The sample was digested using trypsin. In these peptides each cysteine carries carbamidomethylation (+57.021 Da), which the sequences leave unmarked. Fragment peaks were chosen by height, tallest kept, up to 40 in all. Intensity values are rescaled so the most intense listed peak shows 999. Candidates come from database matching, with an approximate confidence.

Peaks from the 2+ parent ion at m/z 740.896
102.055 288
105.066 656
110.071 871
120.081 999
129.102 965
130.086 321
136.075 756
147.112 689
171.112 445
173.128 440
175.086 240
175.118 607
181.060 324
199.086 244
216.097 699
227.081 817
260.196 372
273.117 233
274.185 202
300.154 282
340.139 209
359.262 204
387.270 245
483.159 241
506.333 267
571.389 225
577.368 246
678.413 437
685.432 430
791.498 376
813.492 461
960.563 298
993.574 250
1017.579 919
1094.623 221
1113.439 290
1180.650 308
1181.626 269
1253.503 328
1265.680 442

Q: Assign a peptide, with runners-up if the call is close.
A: SQGNTW[Oxidation]LTAFVLK
Conf.: good
Alternatives: none in contention

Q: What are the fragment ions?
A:
147.11,y1
260.20,y2
359.26,y3
506.33,y4
577.37,y5
678.41,y6
791.50,y7
993.57,y8
1094.62,y9
1265.68,y11
216.10,b2
273.12,b3
129.10,y1-H2O
130.09,y1-NH3
120.08,Imm-F

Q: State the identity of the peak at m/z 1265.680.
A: The signal at m/z 1265.680 corresponds to y11, namely the last 11 residues (GNTWLTAFVLK), charge 1+.